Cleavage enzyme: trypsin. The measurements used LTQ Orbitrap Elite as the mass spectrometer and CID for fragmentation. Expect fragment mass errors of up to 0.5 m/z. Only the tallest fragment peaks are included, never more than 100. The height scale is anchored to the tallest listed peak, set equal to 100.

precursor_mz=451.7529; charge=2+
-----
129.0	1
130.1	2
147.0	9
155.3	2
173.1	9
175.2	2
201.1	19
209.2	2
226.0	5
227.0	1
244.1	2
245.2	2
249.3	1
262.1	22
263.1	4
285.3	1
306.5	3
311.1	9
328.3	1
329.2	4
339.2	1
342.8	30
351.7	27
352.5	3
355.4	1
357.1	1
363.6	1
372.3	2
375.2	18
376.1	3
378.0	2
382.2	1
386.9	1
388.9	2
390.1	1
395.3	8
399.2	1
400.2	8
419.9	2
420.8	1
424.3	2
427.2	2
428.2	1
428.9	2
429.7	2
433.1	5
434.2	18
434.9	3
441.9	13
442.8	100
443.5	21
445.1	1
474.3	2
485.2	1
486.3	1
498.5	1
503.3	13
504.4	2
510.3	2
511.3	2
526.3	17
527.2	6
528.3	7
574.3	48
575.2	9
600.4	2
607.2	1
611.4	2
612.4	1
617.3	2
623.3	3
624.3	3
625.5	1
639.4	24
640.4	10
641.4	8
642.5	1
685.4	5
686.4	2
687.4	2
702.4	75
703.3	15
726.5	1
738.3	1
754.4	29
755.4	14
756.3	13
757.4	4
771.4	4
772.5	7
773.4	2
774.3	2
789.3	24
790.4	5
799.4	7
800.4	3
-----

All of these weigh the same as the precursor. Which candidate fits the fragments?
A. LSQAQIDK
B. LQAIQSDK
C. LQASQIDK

Candidate A, LSQAQIDK. b and y ions matched to peaks: 15 for A, 6 for B and 10 for C.

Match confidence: near certain, 99%
Peak labels: 147.0 (y1); 262.1 (y2); 375.2 (y3); 503.3 (y4); 574.3 (y5); 702.4 (y6); 351.7 (y6²⁺); 789.3 (y7); 395.3 (y7²⁺); 201.1 (b2); 329.2 (b3); 400.2 (b4); 528.3 (b5); 641.4 (b6); 130.1 (y1-NH3); 244.1 (y2-H2O); 685.4 (y6-NH3); 342.8 (y6-H2O²⁺); 771.4 (y7-H2O); 311.1 (b3-H2O); 510.3 (b5-H2O); 623.3 (b6-H2O); 624.3 (b6-NH3); 173.1 (a2); 442.8 (precursor-H2O²⁺); 376.1 (y3 13C); 504.4 (y4 13C); 575.2 (y5 13C); 625.5 (b6-NH3 13C); 642.5 (b6 13C); 686.4 (y6-NH3 13C); 703.3 (y6 13C); 790.4 (y7 13C)